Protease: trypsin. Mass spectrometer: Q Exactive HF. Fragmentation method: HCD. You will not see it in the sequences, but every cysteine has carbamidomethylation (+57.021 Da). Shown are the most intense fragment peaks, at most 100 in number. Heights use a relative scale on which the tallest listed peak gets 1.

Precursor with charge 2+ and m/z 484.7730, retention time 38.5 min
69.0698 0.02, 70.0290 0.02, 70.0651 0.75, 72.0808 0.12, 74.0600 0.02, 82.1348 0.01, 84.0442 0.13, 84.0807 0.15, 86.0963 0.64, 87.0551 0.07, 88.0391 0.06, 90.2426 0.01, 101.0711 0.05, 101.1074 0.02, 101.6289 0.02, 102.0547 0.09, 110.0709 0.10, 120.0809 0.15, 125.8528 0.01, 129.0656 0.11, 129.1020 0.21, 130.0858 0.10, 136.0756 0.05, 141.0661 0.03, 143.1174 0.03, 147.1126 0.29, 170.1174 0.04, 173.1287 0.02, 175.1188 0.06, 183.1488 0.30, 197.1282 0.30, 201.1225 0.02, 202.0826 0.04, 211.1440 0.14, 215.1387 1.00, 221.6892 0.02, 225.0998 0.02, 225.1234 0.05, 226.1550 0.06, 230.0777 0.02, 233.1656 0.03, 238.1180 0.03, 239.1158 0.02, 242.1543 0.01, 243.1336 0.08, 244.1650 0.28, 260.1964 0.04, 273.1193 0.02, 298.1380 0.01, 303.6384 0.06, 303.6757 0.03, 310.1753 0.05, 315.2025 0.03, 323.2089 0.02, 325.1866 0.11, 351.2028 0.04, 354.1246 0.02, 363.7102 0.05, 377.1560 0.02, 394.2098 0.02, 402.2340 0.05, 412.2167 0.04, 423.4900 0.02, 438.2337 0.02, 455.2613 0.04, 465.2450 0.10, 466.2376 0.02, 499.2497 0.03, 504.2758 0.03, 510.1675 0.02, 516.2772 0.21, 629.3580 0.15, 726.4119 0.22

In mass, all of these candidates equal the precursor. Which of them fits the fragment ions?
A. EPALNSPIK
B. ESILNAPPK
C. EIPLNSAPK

Select C (EIPLNSAPK).

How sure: confident
Labelled peaks: 70.07 [imm P]; 84.04 [imm E-H2O]; 84.08 [imm K-NH3]; 86.10 [imm L/I]; 87.06 [imm N]; 101.11 [imm K]; 102.05 [a1]; 129.10 [y1-H2O]; 130.09 [y1-NH3]; 147.11 [y1]; 183.15 [int(IP-CO)]; 202.08 [int(NS)]; 211.14 [int(IP)]; 215.14 [a2]; 225.12 [b2-H2O]; 226.16 [y2-H2O]; 243.13 [b2]; 244.17 [y2]; 273.12 [int(NSA)]; 315.20 [y3]; 325.19 [int(PLN)]; 363.71 [y7^2]; 402.23 [y4]; 412.22 [int(PLNS)]; 499.25 [y5-NH3]; 516.28 [y5]; 629.36 [y6]; 726.41 [y7]